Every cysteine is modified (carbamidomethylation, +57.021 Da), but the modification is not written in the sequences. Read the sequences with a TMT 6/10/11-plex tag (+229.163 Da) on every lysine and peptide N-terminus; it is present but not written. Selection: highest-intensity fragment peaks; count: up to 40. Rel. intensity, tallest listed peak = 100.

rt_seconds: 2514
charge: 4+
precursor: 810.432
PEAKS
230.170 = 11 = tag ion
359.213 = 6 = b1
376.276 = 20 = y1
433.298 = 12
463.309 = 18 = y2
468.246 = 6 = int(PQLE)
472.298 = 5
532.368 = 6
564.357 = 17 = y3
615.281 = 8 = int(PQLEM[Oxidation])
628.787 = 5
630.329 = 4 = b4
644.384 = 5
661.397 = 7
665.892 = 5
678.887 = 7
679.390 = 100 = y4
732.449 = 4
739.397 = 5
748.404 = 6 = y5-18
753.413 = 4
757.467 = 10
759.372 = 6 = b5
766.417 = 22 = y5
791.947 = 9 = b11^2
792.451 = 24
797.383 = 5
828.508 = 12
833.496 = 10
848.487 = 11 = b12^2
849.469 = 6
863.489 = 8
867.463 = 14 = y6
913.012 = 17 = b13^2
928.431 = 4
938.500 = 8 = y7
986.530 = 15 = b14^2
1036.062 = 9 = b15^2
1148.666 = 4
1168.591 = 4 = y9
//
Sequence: EVGDELGAKPQLEM[Oxidation]VTEATSDTSK
Conf.: confident
PTMs: oxidation on M14
Molecular formula: C129[13C]12H235N30[15N]3O50S
Explained intensity: 68%
Bond coverage: 15 of 23
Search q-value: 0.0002
Species: Rattus norvegicus
Observed mass: 3237.699 Da
Likely interfering peptide: EITALAPSTMK (2+, m/z 810.48): 472.298 is b2 | 644.384 is b4 | 757.467 is b5 | 792.451 is y5 | 828.508 is b6 | 863.489 is y6

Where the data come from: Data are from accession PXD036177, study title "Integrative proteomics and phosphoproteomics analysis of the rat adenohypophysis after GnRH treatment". The sample under study is from Rattus norvegicus. Sample conditions: material: adenohypophysis; multiplexed conditions: negative control and GnRH (gonadorelin) treated. The protein sample was treated with trypsin for digestion. These are HCD spectra acquired on Q Exactive HF.